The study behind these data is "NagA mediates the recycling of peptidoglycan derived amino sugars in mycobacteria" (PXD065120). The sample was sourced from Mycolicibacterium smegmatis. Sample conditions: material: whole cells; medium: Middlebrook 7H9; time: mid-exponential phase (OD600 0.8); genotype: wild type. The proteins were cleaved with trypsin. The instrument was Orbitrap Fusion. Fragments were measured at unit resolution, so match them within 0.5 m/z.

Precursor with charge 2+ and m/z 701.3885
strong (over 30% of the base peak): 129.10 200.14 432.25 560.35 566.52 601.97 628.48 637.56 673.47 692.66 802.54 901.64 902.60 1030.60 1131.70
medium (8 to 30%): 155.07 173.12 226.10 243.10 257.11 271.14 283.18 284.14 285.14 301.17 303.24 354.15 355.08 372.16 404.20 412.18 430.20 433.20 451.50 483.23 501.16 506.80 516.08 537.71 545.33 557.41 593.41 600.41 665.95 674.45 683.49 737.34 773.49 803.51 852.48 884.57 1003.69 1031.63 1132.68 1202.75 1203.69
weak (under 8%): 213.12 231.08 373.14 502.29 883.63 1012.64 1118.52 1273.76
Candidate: AGAATEVELKERK - 99%
Chemical formula: C59H104N18O21; Monoisotopic mass: 1400.7623 Da; Precursor mass error: +0.1 ppm; Cleavages seen: 11 of 12; Protein match: Chaperonin GroEL 2 (groEL2, A0QQU5); Measured neutral mass: 1400.762 Da; Order not shown by the fragments: R12-K13
Explained peaks: 129.10 = b2; 200.14 = b3; 243.10 = a4; 271.14 = b4; 285.14 = y2-H2O; 303.24 = y2; 354.15 = b5-H2O; 372.16 = b5; 432.25 = y3; 433.20 = y3 isotope; 451.50 = y7^2; 483.23 = b6-H2O; 501.16 = b6; 516.08 = y8^2; 560.35 = y4; 566.52 = y9^2; 600.41 = b7; 601.97 = y10^2; 628.48 = b12^2 or y11-H2O^2; 637.56 = y11^2; 665.95 = y12^2; 673.47 = y5; 674.45 = y5 isotope; 692.66 = prec-H2O^2; 802.54 = y6; 803.51 = y6 isotope; 883.63 = y7-H2O; 884.57 = y7-NH3; 901.64 = y7; 902.60 = y7 isotope; 1012.64 = y8-H2O; 1030.60 = y8; 1031.63 = y8 isotope; 1131.70 = y9; 1132.68 = y9 isotope; 1202.75 = y10; 1203.69 = y10 isotope; 1273.76 = y11